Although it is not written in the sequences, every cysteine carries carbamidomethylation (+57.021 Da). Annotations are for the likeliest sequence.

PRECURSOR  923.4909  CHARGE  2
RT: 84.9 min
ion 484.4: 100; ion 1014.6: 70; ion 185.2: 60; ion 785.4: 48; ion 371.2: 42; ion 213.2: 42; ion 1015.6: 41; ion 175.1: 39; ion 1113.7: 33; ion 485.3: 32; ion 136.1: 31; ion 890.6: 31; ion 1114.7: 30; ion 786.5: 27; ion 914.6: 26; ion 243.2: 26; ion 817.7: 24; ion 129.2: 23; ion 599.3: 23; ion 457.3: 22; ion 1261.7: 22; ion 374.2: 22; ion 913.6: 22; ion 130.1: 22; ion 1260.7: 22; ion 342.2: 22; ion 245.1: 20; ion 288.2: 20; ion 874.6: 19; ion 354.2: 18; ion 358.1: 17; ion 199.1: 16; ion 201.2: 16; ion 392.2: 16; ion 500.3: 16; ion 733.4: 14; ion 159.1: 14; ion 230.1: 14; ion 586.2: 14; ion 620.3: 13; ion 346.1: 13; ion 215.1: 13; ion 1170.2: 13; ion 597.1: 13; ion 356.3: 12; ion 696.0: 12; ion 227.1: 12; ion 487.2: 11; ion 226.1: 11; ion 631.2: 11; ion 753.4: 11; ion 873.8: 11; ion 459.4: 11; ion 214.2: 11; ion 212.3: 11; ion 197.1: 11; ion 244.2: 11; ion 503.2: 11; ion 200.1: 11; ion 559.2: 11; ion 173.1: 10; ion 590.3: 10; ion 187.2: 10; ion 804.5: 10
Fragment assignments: {"y1 +R": 175.1, "y3 +PV": 371.2, "y4 +L": 484.4, "y5 +D": 599.3, "y6 +W": 785.4, "y7 +K": 913.6, "y8 +T": 1014.6, "y9 +V": 1113.7, "y10 +F": 1260.7, "y10^2": 631.2, "y13^2 +EDE": 817.7, "b2 +VL": 213.2, "b3 +E": 342.2, "b4 +D": 457.3, "b5 +E": 586.2, "b6 +F": 733.4, "y3-NH3": 354.2, "a2": 185.2, "p-H2O^2": 914.6, "W immonium": 159.1, "y4+i": 485.3, "y6+i": 786.5, "y8+i": 1015.6}
Ranking:
* VLEDEFVTKWDLPVR - 99%
Modifications: none; Formula: C86H132N20O25; Calculated mass: 1844.9672 Da; Error: -0.0 ppm; Cleavages seen: 12 of 14; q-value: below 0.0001; Order not shown by the fragments: V1-L2, P13-V14

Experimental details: The sample under study is from Mycolicibacterium smegmatis. Proteolysis was carried out with trypsin. The experiment used Orbitrap Fusion as its mass spectrometer. Fragment tolerance: 0.5 m/z.